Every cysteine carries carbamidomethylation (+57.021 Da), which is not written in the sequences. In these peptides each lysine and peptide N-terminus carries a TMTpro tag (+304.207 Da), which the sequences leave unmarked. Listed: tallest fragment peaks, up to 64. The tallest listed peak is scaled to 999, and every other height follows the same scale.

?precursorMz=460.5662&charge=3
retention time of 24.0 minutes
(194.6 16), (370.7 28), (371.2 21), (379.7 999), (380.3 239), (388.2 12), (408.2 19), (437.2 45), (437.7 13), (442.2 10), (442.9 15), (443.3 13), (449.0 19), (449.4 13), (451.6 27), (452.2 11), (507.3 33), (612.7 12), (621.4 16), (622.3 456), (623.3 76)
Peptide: SDDPGTDGRR
Certainty: 0.90
Modified residues: only the fixed ones
Theoretical neutral mass: 1378.6762 Da
Mass error: +0.4 ppm
Matched intensity: 78%
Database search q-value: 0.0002
Measured neutral mass: 1378.677 Da
Order not fixed by the main ion series: S1-D2, P4-R10
Annotated peaks: 379.7 = y(7)++ | 437.2 = y(8)++ | 507.3 = b(2) | 622.3 = b(3) | 370.7 = y(7)-H2O++ | 623.3 = b(3) isotope

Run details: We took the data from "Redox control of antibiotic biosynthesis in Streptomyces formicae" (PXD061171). Sample species: Streptomyces formicae. Sample details: material: whole-cell biomass; medium: SFM agar; time: 5 days growth. The proteins underwent trypsin digestion. MS instrument: Orbitrap Eclipse | fragmentation: CID. The fragment scans are low resolution (about ±0.5 m/z).